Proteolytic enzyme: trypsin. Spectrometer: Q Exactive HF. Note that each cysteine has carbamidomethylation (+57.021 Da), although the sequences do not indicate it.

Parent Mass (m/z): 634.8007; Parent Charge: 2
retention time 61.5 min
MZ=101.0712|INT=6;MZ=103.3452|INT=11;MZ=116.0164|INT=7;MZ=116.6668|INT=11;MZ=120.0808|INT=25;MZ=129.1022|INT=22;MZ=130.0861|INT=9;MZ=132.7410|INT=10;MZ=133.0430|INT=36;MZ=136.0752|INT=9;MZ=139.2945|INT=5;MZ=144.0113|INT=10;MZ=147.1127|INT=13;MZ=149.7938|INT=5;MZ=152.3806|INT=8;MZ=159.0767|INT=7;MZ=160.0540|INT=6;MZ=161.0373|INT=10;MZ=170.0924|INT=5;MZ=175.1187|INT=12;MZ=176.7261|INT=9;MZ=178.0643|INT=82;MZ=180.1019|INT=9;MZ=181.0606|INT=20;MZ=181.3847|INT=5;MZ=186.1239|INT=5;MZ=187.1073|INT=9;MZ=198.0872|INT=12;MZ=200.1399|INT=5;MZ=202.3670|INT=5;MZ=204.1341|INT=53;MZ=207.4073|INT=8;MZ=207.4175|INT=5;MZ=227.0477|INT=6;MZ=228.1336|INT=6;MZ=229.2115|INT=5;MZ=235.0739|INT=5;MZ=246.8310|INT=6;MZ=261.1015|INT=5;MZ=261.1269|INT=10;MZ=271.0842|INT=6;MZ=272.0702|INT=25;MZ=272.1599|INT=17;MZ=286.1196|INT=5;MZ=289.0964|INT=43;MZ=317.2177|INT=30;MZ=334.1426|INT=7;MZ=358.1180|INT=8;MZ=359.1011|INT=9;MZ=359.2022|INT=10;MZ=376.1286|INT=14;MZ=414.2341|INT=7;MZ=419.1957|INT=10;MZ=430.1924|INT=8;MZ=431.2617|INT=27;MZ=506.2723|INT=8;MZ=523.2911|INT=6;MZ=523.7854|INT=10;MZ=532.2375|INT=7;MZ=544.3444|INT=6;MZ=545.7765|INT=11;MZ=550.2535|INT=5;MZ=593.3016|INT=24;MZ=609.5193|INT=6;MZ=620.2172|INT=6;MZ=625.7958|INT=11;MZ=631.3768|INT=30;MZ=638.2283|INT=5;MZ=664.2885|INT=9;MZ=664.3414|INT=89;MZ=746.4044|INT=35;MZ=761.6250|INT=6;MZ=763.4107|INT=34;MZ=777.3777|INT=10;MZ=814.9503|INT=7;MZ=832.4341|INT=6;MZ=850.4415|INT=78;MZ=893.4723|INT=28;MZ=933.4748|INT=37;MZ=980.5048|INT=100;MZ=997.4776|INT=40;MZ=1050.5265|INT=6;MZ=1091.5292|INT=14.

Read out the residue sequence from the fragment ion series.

Precursor at m/z 634.8007 and 2+, hence neutral mass 1267.587 Da.

y ladder from the C-terminus, baseline water + proton = 19.018:
y1 147.1127: +128.0949 = K
y2 204.1341: +57.0214 = G
y3 317.2177: +113.0836 = L/I
y4 431.2617: +114.0440 = N
y5 544.3444: +113.0827 = L/I
y6 631.3768: +87.0324 = S
y7 746.4044: +115.0276 = D
y8 893.4723: +147.0679 = F
y9 980.5048: +87.0325 = S
The gap from the last y ion to the whole peptide (MH+) is 288.09, which corresponds to a gap that may be C(+57.02) + Q (this step gives no order)

For the b series, read from the N-terminus and start from a proton (1.007):
b2 289.0964: +288.0891 = a gap that may be C(+57.02) + Q (this step gives no order)
b3 376.1286: +87.0322 = S
b5 638.2283: +262.0997 = a gap that may be D + F, or M + M (this step gives no order)

Putting the steps together: (288.0891 Da)SFDSLNLGK. This is not a full sequence. Mass does not tell L from I, so L stands for either.

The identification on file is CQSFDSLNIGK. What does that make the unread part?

Gap 288.0891 -> C[Carbamidomethyl]Q (288.089)
The peptide's calculated mass is 1267.587 Da.

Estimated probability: 99%
Annotated peaks:
147.1127,y1
204.1341,y2
317.2177,y3
431.2617,y4
544.3444,y5
631.3768,y6
746.4044,y7
893.4723,y8
980.5048,y9
289.0964,b2
376.1286,b3
638.2283,b5
129.1022,y1-18
130.0861,y1-17
186.1239,y2-18
187.1073,y2-17
414.2341,y4-17
1091.5292,y10-17
545.7765,y10-18^2
271.0842,b2-18
272.0702,b2-17
358.1180,b3-18
359.1011,b3-17
620.2172,b5-18
133.0430,a1
261.1015,a2
625.7958,parent-18^2
200.1399,int. LN-28
228.1336,int. LN
430.1924,int. DSLN
101.0712,immonium Q
120.0808,immonium F
Likely co-fragmented peptide: SAIM[Oxidation]SVASFSPR/2 at m/z 634.82, with b2 159.0767, y1 175.1187, b3 272.1599, y3 359.2022, b4 419.1957, y4 506.2723, y5 593.3016, y6 664.3414, y7 763.4107, y8 850.4415, y9 997.4776